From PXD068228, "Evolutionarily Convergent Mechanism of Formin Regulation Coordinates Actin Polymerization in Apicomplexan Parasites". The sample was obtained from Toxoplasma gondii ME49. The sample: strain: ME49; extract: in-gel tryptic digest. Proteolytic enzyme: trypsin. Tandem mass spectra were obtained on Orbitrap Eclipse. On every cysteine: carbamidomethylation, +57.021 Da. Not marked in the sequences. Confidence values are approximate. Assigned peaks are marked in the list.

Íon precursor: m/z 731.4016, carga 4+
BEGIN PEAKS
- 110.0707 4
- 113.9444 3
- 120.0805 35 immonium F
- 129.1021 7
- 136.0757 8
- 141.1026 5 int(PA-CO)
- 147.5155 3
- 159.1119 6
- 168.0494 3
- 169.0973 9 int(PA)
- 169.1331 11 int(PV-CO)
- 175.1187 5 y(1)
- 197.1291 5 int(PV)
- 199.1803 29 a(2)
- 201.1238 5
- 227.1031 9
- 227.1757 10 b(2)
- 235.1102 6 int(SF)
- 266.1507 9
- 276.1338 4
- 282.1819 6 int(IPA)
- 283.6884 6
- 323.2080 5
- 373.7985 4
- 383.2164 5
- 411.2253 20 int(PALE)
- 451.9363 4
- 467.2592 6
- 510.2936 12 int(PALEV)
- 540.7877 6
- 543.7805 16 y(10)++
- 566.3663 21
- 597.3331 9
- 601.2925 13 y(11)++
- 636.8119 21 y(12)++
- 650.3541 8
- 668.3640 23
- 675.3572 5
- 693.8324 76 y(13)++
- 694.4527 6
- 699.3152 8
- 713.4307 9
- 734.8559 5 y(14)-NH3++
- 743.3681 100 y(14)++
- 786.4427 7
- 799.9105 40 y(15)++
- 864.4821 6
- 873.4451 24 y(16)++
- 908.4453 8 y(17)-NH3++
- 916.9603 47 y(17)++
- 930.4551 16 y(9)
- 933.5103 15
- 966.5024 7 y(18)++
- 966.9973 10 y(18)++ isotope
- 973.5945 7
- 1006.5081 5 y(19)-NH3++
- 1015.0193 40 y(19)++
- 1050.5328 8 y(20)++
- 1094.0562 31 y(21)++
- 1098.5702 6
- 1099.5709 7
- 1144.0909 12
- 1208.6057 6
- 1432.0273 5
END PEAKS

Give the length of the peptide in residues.
28 residues.

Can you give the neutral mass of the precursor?
With 1.00728 as the proton mass, (m/z − 1.00728) × 4 = 2921.577 Da.

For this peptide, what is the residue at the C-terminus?
Arginine (R).

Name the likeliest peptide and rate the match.
1. LIPALEVSAPVSFLVNADRPGSPSAVCR, 0.90

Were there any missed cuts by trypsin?
Count: 0.